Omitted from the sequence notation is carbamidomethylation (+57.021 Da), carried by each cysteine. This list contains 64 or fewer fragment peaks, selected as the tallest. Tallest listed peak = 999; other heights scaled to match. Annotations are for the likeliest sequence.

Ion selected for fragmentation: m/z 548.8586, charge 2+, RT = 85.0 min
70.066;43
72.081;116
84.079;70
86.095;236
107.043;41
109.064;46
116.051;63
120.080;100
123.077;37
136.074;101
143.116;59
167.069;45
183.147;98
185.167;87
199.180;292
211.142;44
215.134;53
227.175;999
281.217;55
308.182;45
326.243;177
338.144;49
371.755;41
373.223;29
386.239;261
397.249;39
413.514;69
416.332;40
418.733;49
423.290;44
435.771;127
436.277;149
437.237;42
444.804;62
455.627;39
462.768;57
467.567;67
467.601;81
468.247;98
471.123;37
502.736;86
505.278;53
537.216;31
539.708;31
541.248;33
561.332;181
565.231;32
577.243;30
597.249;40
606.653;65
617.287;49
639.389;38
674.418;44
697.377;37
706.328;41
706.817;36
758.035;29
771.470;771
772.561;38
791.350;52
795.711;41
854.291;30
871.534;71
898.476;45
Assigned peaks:
561.33: y(5)
674.42: y(6) +L
771.47: y(7) +P
386.24: y(7)++
435.77: y(8)++ +V
227.18: b(2) +LL
326.24: b(3) +V
199.18: a(2)
183.15: PL-CO internal
211.14: PL internal
70.07: imm(P)
72.08: imm(V)
86.10: imm(L/I)
Candidate: LLVPLVSSLR
Assignment confidence: probable, 90%
Alternatives: none found
PTMs: none
Elemental formula: C51H93N13O13
Monoisotopic mass: 1095.7016 Da
Measured neutral mass: 1095.703 Da

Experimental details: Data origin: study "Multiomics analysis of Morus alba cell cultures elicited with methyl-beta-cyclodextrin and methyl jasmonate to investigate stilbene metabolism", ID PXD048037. Material from Morus alba was analysed. The sample: material: suspension culture cells; extract: total protein, phenol extraction, tryptic digest. The proteins were cleaved with trypsin. Measured on 6550 iFunnel Q-TOF LC/MS (CID).